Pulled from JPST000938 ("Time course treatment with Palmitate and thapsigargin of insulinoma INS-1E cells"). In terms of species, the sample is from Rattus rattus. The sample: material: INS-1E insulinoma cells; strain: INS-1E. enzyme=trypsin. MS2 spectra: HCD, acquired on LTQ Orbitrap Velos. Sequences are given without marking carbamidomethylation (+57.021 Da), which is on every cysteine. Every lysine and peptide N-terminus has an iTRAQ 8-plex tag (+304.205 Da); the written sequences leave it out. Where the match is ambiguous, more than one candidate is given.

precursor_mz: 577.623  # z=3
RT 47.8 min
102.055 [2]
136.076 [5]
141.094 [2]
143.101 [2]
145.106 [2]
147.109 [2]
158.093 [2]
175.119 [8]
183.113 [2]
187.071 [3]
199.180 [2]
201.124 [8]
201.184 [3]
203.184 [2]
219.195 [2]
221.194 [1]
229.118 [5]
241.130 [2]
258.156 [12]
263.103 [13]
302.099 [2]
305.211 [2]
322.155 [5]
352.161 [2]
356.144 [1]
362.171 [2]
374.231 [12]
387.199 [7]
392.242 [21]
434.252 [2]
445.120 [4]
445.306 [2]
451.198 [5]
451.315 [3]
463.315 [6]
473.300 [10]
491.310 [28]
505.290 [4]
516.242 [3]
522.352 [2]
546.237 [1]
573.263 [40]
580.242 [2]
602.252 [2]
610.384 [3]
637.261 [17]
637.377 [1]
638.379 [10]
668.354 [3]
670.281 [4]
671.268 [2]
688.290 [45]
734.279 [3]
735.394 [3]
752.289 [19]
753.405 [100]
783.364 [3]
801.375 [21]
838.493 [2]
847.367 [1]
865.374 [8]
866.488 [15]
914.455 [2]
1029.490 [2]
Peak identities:
- immonium E, 102.055
- y_1-NH3, 158.093
- y_1, 175.119
- int GE, 187.071
- int DI-CO, 201.124
- int DI, 229.118
- y_2-CH4SO, 258.156
- int FD, 263.103
- int DGE, 302.099
- intact tag, 305.211
- y_2, 322.155
- int VFD, 362.171
- y_3-CH4SO, 387.199
- b_1, 392.242
- y_3, 451.198
- a_2, 463.315
- b_2-H2O, 473.300
- b_2, 491.310
- y_4-CH4SO, 516.242
- y_5-CH4SO, 573.263
- y_4, 580.242
- a_3, 610.384
- y_5, 637.261
- b_3, 638.379
- y_6-CH4SO, 688.290
- y_6-H2O, 734.279
- b_4-H2O, 735.394
- y_6, 752.289
- b_4, 753.405
- y_7-CH4SO, 801.375
- a_5, 838.493
- y_7-H2O, 847.367
- y_7, 865.374
- b_5, 866.488
- y_8-CH4SO, 914.455
- y_9-CH4SO, 1029.490
Peptide: SVFDILDGEEM[+15.9949]R
Estimated confidence: 99%
Modifications: oxidation on M11; Calculated monoisotopic mass: 1729.8500 Da; Bonds covered: 11 of 11; Order not fixed by the main ion series: none